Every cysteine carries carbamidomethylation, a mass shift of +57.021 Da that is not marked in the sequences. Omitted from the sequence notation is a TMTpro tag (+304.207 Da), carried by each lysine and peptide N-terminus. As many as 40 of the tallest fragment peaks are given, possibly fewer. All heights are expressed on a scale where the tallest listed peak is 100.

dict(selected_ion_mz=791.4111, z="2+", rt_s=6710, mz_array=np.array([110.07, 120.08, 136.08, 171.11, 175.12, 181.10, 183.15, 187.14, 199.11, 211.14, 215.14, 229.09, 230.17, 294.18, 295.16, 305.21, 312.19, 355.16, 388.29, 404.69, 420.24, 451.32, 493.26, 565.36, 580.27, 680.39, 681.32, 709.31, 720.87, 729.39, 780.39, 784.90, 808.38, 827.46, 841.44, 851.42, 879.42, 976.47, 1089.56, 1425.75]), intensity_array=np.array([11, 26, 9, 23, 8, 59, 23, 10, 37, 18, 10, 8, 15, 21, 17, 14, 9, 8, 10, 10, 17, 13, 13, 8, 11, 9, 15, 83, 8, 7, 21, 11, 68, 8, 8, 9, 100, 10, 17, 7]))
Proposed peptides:
1. DCEVAPLPTIY (prob. 0.99)
Modifications: only the fixed ones
Molecular formula: C65[13C]7H113N13[15N]2O22S
Monoisotopic mass: 1580.8081 Da
Mass error: -0.3 ppm
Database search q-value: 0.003
Neutral mass: 1580.808 Da
Annotation:
  136.08 imm(Y)
  171.11 int(VA)
  181.10 int(PT-H2O)
  183.15 int(PL-CO)
  187.14 int(TI-CO)
  199.11 int(PT)
  211.14 int(PL)
  215.14 int(TI)
  294.18 int(LPT-H2O)
  295.16 y2
  305.21 tag ion
  312.19 int(LPT)
  420.24 b1
  493.26 y4
  580.27 b2
  681.32 a3
  709.31 b3
  780.39 a4
  808.38 b4
  851.42 a5
  879.42 b5
  976.47 b6
  1089.56 b7

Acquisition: The sample analysed here came from Homo sapiens. Protein digestion was performed with trypsin. The fragmentation method was HCD, and the measurements were made on Orbitrap Exploris 480.